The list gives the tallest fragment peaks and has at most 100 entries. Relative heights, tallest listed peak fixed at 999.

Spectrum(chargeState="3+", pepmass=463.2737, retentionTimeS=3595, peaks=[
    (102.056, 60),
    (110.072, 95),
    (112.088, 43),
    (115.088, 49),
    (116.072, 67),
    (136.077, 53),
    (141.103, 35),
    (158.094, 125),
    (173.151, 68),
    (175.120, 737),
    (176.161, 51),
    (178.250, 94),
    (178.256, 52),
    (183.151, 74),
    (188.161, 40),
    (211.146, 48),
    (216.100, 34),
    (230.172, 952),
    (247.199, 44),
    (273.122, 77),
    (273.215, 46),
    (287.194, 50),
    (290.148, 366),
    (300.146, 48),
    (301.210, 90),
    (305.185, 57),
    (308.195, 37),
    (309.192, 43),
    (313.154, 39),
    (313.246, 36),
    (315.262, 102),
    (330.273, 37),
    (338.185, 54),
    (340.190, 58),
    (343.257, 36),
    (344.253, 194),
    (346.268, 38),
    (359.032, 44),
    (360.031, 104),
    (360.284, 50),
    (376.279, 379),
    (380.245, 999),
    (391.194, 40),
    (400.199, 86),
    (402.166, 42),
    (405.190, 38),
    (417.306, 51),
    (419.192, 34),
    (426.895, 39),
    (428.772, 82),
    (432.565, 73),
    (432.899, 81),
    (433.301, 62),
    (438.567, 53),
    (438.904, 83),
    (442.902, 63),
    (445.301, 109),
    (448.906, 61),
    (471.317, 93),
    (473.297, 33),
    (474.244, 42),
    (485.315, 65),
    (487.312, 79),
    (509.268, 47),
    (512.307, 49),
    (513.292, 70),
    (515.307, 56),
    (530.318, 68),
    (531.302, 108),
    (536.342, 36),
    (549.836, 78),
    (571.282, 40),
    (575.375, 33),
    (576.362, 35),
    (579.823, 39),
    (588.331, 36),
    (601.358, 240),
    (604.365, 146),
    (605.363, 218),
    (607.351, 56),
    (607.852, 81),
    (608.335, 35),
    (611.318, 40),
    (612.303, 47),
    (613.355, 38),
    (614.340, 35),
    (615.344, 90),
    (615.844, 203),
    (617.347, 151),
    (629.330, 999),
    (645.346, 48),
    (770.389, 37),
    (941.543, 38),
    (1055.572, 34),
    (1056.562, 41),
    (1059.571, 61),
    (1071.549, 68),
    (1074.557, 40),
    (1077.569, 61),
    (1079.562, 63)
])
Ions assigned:
380.245: b3^2+
629.330: y5
230.172: tag ion
175.120: y1
290.148: y2
158.094: y1-NH3
428.772: b4^2+
607.852: b7^2+ M+1
549.836: b6^2+
273.122: y2-NH3
485.315: b5^2+
102.056: imm(E)
340.190: PLE internal
607.351: b7^2+
287.194: b1
612.303: y5-NH3
112.088: imm(R-NH3)
402.166: y3-NH3
611.318: y5-H2O
419.192: y3
Candidates:
1. (tmt)-GK(tmt)DPLEDR 99%
Mods: a TMT 6/10/11-plex tag on the N-terminus and a TMT 6/10/11-plex tag on K2
Calculated monoisotopic mass: 1386.7873 Da
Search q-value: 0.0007
Order not shown by the fragments: K2-D3

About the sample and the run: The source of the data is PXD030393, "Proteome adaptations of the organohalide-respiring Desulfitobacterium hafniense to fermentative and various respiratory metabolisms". The sample was obtained from Desulfitobacterium hafniense DCB-2. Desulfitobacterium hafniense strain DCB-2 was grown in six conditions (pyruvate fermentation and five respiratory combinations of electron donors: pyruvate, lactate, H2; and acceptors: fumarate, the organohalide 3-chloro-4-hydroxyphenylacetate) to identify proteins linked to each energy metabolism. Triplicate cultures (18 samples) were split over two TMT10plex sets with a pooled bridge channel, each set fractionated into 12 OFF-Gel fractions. Conditions of this sample: strain: DCB-2; material: cells; extract: OFF-Gel peptide fraction; fraction: 01. For digestion, trypsin was used. Instrument and fragmentation method: Orbitrap Fusion Lumos, HCD.